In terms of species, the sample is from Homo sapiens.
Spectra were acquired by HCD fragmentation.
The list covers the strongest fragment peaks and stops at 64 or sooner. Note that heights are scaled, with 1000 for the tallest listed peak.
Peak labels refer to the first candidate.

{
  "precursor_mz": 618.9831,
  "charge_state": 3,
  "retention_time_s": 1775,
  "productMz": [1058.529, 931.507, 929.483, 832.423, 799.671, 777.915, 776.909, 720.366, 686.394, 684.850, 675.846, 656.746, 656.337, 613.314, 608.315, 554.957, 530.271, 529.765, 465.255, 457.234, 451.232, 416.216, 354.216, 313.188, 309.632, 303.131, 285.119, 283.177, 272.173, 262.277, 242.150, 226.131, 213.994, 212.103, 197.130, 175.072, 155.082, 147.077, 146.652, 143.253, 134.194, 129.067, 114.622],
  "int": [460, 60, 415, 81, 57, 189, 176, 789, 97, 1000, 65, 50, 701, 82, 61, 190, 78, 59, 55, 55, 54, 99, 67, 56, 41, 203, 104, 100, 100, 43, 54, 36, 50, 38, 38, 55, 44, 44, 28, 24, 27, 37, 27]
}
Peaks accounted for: {"y2": 272.173, "y6": 686.394, "y9": 929.483, "y10": 1058.529, "y10++": 529.765, "y13++": 656.337, "y14++": 684.850, "y15++": 720.366, "y16++": 776.909, "b2": 175.072, "b3": 303.131, "b4": 416.216, "y14-H2O++": 675.846, "y17-NH3++": 832.423, "b3-H2O": 285.119, "a2": 147.077, "prec-NH3+++": 613.314, "internal AG": 129.067, "internal GP": 155.082, "internal GPG": 212.103, "internal QL": 242.150, "internal QLA": 313.188, "internal QKP": 354.216, "y10++ M+1": 530.271}
Potential peptides:
#1 SSQLAGPGVEGGEGTQKPR [99%]
Modified residues: none | Formula: C76H127N25O29 | Monoisotopic mass: 1853.9232 Da | Precursor mass error: +2.3 ppm | Matched intensity: 81% | Protein's organism: Homo sapiens | Residues whose order the peaks leave open: P7-V9, G11-E13, G14-K17, P18-R19